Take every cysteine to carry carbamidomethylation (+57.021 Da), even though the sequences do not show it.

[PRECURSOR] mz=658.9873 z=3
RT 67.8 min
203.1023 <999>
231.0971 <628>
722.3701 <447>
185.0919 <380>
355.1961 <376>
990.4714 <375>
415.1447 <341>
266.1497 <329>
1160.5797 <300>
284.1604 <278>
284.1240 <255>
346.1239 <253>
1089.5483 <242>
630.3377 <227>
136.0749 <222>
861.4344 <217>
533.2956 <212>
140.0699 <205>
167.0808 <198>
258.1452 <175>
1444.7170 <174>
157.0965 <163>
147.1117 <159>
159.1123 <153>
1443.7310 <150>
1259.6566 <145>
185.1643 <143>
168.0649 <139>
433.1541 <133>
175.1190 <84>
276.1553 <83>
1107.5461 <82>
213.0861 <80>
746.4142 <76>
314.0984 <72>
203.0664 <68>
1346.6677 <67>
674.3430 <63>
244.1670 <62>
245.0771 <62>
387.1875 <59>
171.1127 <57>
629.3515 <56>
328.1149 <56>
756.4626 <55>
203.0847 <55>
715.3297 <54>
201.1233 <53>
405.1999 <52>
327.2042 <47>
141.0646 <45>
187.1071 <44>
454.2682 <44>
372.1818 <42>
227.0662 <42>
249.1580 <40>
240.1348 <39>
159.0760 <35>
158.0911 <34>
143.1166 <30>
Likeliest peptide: TEDSVPSVAVEDNVKEEK
Confidence: high, 99%
Mass error: -1.5 ppm | Share of listed intensity explained: 79% | Cleavages seen: 15 of 17 | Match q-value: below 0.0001 | Source protein: Uncharacterized protein (LOC100776005, K7N2G0) | Precursor neutral mass: 1973.940 Da | Stretches of unproven order: T1-E2, N13-V14
Fragment assignments:
147.1117 → y(1)
276.1553 → y(2)
405.1999 → y(3)
203.1023 → y(3)^2
533.2956 → y(4)
746.4142 → y(6)
861.4344 → y(7)
990.4714 → y(8)
1089.5483 → y(9)
1160.5797 → y(10)
1259.6566 → y(11)
630.3377 → y(11)^2
1346.6677 → y(12)
1443.7310 → y(13)
722.3701 → y(13)^2
231.0971 → b(2)
346.1239 → b(3)
433.1541 → b(4)
258.1452 → y(2)-H2O
387.1875 → y(3)-H2O
213.0861 → b(2)-H2O
328.1149 → b(3)-H2O
415.1447 → b(4)-H2O
143.1166 → internal-VA-CO
157.0965 → internal-PS-CO
159.1123 → internal-SV-CO
167.0808 → internal-PS-H2O
171.1127 → internal-VA
185.0919 → internal-PS
187.1071 → internal-SV
203.0664 → internal-DS
227.0662 → internal-ED-H2O
245.0771 → internal-ED
266.1497 → internal-SVP-H2O
284.1604 → internal-SVP
355.1961 → internal-PSVA
454.2682 → internal-PSVAV

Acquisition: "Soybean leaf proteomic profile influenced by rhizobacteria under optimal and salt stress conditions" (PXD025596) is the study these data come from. The sample was taken from Glycine max. Conditions of this sample: material: leaf; setting: growth chamber, vermiculite; time: 28 days after planting. Proteins were digested with trypsin. The peptides were measured on Q Exactive HF.